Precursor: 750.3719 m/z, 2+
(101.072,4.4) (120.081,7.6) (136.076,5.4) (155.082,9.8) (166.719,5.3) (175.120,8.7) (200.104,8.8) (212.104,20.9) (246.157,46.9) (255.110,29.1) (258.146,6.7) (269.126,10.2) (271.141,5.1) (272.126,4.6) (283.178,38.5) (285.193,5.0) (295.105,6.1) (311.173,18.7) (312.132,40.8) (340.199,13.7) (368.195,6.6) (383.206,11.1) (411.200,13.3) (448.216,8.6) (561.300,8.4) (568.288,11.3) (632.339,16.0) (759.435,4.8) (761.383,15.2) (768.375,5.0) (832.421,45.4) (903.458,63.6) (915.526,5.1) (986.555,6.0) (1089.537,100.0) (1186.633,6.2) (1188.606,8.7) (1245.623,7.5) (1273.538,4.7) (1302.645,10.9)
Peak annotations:
155.082 int PG
175.120 y1
212.104 int PGG
246.157 y2
255.110 b3
272.126 int AAE
311.173 int PGGV
312.132 b4
383.206 a5
411.200 b5
448.216 y4
561.300 y5
568.288 int PGGVWA
632.339 y6
761.383 y7
832.421 y8
903.458 y9
1089.537 y10
1188.606 y11
1245.623 y12
1302.645 y13
Leading candidate: [Carbamyl]-GPGGVWAAEAISDAR (prob. 0.99)
Mods: carbamylation on the N-terminus
Elemental formula: C64H98N20O22
Precursor error: +8.5 ppm
Intensity explained: 76%
Bonds covered: 12 of 14

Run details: Species: Homo sapiens. Sample details: clinical group: histologically normal; time: adult; material: liver; extract: basic reversed-phase peptide fractionation; method: basic reversed-phase fractionation, LTQ Orbitrap Velos; fraction: 02. These are HCD spectra.